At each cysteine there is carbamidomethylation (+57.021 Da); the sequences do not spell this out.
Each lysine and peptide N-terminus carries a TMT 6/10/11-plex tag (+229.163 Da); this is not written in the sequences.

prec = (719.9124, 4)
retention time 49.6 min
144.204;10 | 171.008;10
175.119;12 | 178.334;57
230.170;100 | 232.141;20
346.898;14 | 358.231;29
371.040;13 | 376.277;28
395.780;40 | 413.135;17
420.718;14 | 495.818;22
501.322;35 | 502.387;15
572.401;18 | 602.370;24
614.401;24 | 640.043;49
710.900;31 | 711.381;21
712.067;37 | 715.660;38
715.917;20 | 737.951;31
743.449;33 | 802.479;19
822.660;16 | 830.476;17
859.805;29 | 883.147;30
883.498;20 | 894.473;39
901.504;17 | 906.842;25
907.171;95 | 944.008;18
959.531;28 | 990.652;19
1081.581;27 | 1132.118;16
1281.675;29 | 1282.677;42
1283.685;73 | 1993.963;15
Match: ATVLESEGTRESAINVAEGKK
How sure: 99%
Calculated monoisotopic mass: 2875.6223 Da
Precursor mass error: -0.6 ppm
Explained intensity: 48%
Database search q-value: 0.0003
Protein match: Stomatin-like protein 2, mitochondrial (STOML2, Q9UJZ1)
Protein positions: 202-222
Taxon: Homo sapiens
Observed mass: 2875.620 Da
Annotated peaks: 376.277 y1, 395.780 y3++, 990.652 y5, 495.818 y5++, 602.370 y7++, 737.951 y10++, 802.479 y11++, 640.043 y14+++, 712.067 y16+++, 1132.118 y17++, 501.322 b3, 614.401 b4, 743.449 b5, 830.476 b6, 959.531 b7, 894.473 b15++, 944.008 b16++, 715.660 p-NH3++++, 230.170 cleaved tag, 715.917 p-NH3++++ 13C

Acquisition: Taxon: Homo sapiens. Sample details: material: cultured cells. Enzymatic digestion was performed using trypsin. The instrument in this experiment was Orbitrap Fusion Lumos; ions were fragmented by HCD.